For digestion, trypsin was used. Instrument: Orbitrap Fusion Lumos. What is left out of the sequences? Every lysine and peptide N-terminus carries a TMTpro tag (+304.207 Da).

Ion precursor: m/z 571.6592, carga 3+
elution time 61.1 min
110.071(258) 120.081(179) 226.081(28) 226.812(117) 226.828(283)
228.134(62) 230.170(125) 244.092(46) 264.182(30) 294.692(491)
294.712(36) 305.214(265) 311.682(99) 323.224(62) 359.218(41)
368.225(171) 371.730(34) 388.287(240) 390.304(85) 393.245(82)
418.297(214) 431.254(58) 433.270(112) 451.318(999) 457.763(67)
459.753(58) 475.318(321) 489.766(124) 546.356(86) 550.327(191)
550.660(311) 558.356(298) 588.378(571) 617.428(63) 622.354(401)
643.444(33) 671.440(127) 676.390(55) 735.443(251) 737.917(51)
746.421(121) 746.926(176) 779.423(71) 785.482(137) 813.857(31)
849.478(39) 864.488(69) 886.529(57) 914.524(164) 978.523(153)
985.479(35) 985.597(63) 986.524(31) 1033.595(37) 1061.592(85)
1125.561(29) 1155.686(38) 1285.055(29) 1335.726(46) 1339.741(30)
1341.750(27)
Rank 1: LGM[+15.9949]INEFHK (prob. 99%)
PTMs: oxidation on M3
Elemental formula: C65[13C]14H127N15[15N]4O20S
Theoretical neutral mass: 1711.9577 Da
Precursor error: -1.1 ppm
Intensity explained: 70%
Backbone bonds with an ion: 8 of 8
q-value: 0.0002
Order taken from the database: none
Fragment matches:
110.071(258)[imm H] 120.081(179)[imm F] 226.081(28)[internal NE-H2O] 226.812(117)[?] 226.828(283)[?]
228.134(62)[internal IN] 230.170(125)[?] 244.092(46)[internal NE] 264.182(30)[?] 294.692(491)[y2 2+]
294.712(36)[?] 305.214(265)[whole tag] 311.682(99)[?] 323.224(62)[?] 359.218(41)[?]
368.225(171)[y3 2+] 371.730(34)[?] 388.287(240)[?] 390.304(85)[a1] 393.245(82)[?]
418.297(214)[b1] 431.254(58)[?] 433.270(112)[?] 451.318(999)[y1] 457.763(67)[?]
459.753(58)[?] 475.318(321)[b2] 489.766(124)[y5 2+] 546.356(86)[?] 550.327(191)[prec-CH4SO 3+]
550.660(311)[prec-CH4SO 3+ M+1] 558.356(298)[b3-CH4SO] 588.378(571)[y2] 617.428(63)[?] 622.354(401)[b3]
643.444(33)[?] 671.440(127)[b4-CH4SO] 676.390(55)[?] 735.443(251)[b4] 737.917(51)[?]
746.421(121)[?] 746.926(176)[?] 779.423(71)[?] 785.482(137)[b5-CH4SO] 813.857(31)[?]
849.478(39)[b5] 864.488(69)[y4] 886.529(57)[?] 914.524(164)[b6-CH4SO] 978.523(153)[b6]
985.479(35)[?] 985.597(63)[?] 986.524(31)[?] 1033.595(37)[?] 1061.592(85)[b7-CH4SO]
1125.561(29)[?] 1155.686(38)[?] 1285.055(29)[?] 1335.726(46)[?] 1339.741(30)[?]
1341.750(27)[?]